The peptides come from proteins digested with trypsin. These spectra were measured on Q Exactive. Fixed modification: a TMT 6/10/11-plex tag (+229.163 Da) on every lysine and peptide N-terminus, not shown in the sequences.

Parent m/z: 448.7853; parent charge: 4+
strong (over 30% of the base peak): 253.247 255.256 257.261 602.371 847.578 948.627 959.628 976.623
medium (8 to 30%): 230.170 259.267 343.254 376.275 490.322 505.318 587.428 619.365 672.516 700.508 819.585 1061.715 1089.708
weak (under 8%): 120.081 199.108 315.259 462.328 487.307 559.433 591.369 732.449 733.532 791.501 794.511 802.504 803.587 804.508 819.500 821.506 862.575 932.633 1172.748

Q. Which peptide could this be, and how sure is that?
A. LFEITPEKK
Match confidence: 0.99
Also possible: none found

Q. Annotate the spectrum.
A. immonium F (120.081); intact tag (230.170); a1+ (315.259); b1+ (343.254); y1+ (376.275); a2+ (462.328); b2+ (490.322); a3+ (591.369); b3+ (619.365); b4+ (732.449); y2+ (733.532); y3+ (862.575); y4+ (959.628)

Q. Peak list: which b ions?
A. b1, b2, b3 and b4.

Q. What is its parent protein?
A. Convicilin (CVCA, P13915, Pisum sativum), residues 386 to 394 (other genes whose proteins hold it: 3).

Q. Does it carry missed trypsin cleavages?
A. 1 missed: after K8.

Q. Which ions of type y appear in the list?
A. y1, y2, y3 and y4.